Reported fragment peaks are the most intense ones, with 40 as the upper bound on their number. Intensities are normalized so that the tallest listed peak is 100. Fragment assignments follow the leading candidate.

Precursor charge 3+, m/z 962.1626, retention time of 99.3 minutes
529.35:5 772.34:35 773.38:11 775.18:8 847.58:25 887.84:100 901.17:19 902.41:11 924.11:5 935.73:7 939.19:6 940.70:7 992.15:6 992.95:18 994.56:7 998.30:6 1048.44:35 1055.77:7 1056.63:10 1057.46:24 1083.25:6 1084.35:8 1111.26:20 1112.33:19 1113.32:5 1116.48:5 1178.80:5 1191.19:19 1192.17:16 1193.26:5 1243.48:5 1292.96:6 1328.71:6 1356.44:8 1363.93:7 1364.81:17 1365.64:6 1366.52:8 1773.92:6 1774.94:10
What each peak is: [(1191.19, "y9"), (775.18, "y10++ +K(tmt)"), (887.84, "y12++ +PQ"), (992.95, "y14++ +PI"), (1057.46, "y15++ +E"), (1178.80, "y17++ +QD"), (1243.48, "y18++ +E"), (1292.96, "y19++ +V"), (772.34, "b5"), (901.17, "b6 +E"), (998.30, "b7 +P"), (1111.26, "b8 +I"), (847.58, "b11++ +PQK(tmt)"), (1083.25, "a8"), (1048.44, "y15-NH3++ or y15-H2O++"), (773.38, "b5 M+1"), (1192.17, "y9 M+1")]
Sequence: (tmt)-AVEQDEPIPQK(tmt)PQSAFYYC(cam)R (99%)
PTMs: a TMT 6/10/11-plex tag on the N-terminus, a TMT 6/10/11-plex tag on K11 and carbamidomethylation on C19
Formula: C124[13C]8H200N30[15N]2O38S
Calculated monoisotopic mass: 2883.4631 Da
Explained intensity: 66%
Cleavages seen: 9 of 19
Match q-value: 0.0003
Organism: Homo sapiens
Measured neutral mass: 2883.466 Da

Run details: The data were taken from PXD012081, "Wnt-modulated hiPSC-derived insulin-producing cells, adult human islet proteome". The sample was sourced from Homo sapiens. Conditions of this sample: run type: fraction series; material: hiPSC-derived pancreatic endocrine cells and adult pancreatic islets (mixed in TMT pool); extract: basic pH reversed-phase peptide fraction. Protease: trypsin. How were the spectra acquired? On Orbitrap Fusion, using CID. Fragment m/z values are accurate only to about 0.5.